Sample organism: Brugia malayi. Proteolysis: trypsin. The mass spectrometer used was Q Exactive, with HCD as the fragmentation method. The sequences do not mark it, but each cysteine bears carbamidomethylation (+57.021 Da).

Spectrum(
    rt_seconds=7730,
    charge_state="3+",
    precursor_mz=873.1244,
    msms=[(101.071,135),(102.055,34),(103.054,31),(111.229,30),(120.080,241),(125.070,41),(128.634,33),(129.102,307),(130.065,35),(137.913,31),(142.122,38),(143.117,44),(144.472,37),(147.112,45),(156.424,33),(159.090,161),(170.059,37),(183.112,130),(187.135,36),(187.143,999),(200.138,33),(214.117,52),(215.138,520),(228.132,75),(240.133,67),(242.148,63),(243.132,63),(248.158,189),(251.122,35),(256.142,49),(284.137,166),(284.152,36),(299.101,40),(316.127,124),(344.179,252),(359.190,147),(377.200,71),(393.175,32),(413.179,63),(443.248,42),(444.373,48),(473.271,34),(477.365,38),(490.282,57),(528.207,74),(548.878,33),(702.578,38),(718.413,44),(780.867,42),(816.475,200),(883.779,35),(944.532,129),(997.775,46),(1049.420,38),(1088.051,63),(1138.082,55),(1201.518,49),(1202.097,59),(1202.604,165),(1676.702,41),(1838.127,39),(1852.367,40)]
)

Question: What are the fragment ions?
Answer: 187.143: a(2), 215.138: b(2), 129.102: y(1)-H2O, 344.179: b(3), 120.080: immonium F, 816.475: y(7), 248.158: y(2), 284.137: int. PW, 1202.604: y(19) 2+ isotope, 159.090: immonium W, 359.190: y(3)-H2O, 101.071: immonium Q, 944.532: y(8), 316.127: int. WE, 228.132: int. QV, 528.207: int. PWED, 377.200: y(3), 242.148: int. LQ, 243.132: int. LE, 413.179: int. PWE, 1088.051: y(17) 2+, 1202.097: y(19) 2+, 490.282: y(4), 214.117: int. VN, 256.142: int. PW-CO, 147.112: y(1), 443.248: b(4), 780.867: b(12) 2+, 102.055: immonium E, 200.138: int. QV-CO

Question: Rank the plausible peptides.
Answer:
- TLEVWEKPWEDFLQVNILETK [99%]

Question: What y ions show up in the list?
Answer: y1, y2, y3, y4, y7, y8, y17 and y19.